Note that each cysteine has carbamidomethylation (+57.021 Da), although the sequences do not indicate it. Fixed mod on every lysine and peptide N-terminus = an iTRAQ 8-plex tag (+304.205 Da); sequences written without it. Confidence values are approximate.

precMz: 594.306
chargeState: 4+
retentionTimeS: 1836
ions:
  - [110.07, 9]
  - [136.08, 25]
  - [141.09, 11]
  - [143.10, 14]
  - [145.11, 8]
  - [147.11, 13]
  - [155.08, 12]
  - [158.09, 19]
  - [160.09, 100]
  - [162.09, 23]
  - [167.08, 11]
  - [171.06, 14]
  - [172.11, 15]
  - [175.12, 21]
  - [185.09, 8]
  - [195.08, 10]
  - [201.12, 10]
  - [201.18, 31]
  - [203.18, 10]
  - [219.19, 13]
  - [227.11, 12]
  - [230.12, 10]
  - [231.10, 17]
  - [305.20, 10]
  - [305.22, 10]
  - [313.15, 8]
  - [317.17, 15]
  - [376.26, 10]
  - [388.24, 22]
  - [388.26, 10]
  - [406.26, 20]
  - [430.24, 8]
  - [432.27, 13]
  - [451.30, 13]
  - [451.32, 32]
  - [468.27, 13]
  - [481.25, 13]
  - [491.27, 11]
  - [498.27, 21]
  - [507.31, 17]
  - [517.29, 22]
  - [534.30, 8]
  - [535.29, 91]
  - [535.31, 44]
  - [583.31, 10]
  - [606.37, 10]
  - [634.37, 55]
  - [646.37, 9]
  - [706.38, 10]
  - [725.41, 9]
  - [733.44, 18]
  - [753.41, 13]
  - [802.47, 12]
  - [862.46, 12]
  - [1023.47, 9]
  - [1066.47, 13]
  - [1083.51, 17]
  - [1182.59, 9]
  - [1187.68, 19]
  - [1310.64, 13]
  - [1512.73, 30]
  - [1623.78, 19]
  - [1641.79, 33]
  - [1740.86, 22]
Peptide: TEVVETTQVYTEEETRR
ID confidence: secure
Modifications: only the fixed ones
Bonds covered: 10 of 16
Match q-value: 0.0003
Source protein: Plectin (Plec, Q9QXS1)
Position in protein: 3693-3709
Matched peaks: 136.08 (imm. Y), 175.12 (y1), 305.22 (tag ion), 406.26 (b1), 432.27 (y3), 507.31 (a2), 517.29 (b2-H2O), 535.29 (b2), 606.37 (a3), 634.37 (b3), 733.44 (b4), 1066.47 (y8-NH3), 1083.51 (y8), 1182.59 (y9), 1310.64 (y10), 1512.73 (y12), 1623.78 (y13-H2O), 1641.79 (y13), 1740.86 (y14)

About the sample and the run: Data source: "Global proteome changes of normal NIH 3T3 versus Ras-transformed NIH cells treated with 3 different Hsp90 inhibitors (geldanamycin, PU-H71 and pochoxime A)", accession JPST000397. Sample from Mus musculus. The protease here was trypsin. Instrument | TripleTOF 5600.